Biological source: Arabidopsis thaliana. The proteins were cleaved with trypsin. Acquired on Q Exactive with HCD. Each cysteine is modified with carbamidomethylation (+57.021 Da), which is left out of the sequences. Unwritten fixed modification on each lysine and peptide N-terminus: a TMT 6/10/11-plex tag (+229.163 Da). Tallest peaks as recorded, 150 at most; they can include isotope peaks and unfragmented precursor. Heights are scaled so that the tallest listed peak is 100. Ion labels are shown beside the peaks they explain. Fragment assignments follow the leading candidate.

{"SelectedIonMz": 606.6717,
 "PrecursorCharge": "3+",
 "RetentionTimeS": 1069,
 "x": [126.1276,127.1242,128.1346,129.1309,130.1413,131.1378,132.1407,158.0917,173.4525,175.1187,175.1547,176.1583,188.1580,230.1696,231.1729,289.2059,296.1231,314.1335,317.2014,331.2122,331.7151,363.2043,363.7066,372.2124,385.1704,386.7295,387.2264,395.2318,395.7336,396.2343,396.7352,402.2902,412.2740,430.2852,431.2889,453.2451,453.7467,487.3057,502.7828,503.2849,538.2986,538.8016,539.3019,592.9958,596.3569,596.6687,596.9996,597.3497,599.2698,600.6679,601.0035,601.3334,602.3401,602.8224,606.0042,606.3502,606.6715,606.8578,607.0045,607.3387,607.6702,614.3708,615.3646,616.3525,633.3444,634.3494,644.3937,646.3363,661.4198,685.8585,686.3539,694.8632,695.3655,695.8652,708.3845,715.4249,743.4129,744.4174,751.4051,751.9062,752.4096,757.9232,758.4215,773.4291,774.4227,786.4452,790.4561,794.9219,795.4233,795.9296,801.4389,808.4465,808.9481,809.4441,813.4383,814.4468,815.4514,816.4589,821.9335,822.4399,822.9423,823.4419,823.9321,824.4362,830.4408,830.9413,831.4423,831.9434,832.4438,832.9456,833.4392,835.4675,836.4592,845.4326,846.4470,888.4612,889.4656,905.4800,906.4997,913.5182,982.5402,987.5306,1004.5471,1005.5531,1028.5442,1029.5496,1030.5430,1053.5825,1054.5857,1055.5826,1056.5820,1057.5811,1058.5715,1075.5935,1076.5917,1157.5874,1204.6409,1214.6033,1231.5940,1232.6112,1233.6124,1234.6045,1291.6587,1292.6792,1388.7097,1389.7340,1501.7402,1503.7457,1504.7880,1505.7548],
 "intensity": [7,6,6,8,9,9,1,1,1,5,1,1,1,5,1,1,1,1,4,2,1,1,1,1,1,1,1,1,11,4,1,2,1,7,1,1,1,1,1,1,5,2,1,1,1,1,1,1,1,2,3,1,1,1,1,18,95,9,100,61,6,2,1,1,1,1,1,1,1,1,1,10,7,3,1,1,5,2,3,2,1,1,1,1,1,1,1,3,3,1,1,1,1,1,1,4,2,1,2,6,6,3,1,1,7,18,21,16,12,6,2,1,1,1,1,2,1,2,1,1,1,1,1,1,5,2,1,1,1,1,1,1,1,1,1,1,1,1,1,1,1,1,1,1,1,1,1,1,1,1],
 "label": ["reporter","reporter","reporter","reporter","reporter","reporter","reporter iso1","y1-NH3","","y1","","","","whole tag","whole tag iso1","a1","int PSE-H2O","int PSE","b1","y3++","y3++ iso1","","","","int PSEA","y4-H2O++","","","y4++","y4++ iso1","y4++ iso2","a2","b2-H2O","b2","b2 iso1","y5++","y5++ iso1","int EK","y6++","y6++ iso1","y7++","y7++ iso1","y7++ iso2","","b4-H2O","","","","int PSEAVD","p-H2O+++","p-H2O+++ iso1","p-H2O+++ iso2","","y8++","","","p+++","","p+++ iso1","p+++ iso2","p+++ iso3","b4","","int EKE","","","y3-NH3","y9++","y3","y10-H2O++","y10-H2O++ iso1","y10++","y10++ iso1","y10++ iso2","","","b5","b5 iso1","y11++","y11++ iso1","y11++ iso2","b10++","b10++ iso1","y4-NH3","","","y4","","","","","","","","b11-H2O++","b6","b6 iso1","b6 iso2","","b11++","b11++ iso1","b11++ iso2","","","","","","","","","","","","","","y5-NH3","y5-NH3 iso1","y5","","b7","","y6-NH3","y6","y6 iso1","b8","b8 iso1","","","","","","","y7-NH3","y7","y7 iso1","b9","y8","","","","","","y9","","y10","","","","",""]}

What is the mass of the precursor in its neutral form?
In daltons, 1816.993, from (m/z − 1.00728) × 3.

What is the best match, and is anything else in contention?
SLPSEAVDEKER - 0.99